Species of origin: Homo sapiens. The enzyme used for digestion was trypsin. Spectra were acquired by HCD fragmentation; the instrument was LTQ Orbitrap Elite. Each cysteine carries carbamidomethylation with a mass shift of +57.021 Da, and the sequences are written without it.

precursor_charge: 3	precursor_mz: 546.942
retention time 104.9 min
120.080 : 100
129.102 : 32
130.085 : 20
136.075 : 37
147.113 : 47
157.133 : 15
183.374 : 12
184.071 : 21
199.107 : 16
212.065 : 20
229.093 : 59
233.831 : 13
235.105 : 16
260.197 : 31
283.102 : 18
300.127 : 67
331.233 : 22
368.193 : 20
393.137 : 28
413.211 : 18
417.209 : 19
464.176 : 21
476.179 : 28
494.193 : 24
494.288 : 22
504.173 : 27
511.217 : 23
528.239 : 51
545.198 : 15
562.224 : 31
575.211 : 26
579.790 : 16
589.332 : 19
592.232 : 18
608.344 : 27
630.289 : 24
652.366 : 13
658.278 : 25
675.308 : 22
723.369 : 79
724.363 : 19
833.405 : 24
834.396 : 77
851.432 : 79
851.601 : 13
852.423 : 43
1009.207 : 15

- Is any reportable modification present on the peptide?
  No.

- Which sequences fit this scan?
  NNAIDFIQDNYALK, 99%

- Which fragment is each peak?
  120.080 = imm(F), 129.102 = y_1-H2O+, 130.085 = y_1-NH3+, 136.075 = imm(Y), 147.113 = y_1+, 212.065 = b_2-NH3+, 229.093 = b_2+, 235.105 = int YA, 260.197 = y_2+, 283.102 = b_3-NH3+, 300.127 = b_3+, 331.233 = y_3+, 393.137 = int DNY, 413.211 = b_4+, 417.209 = y_7-H2O++, 464.176 = int DNYA, 494.288 = y_4+, 511.217 = b_5-NH3+, 528.239 = b_5+, 608.344 = y_5+, 658.278 = b_6-NH3+, 675.308 = b_6+, 723.369 = y_6+, 833.405 = y_7-H2O+, 834.396 = y_7-NH3+, 851.432 = y_7+

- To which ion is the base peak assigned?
  m/z 120.080 is due to imm(F), that is, the immonium ion of phenylalanine.

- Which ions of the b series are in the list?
  b2, b3, b4, b5 and b6.

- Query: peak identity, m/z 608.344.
  The ion y_5+ gives the peak at m/z 608.344; it corresponds to the last 5 residues (NYALK), charge 1+.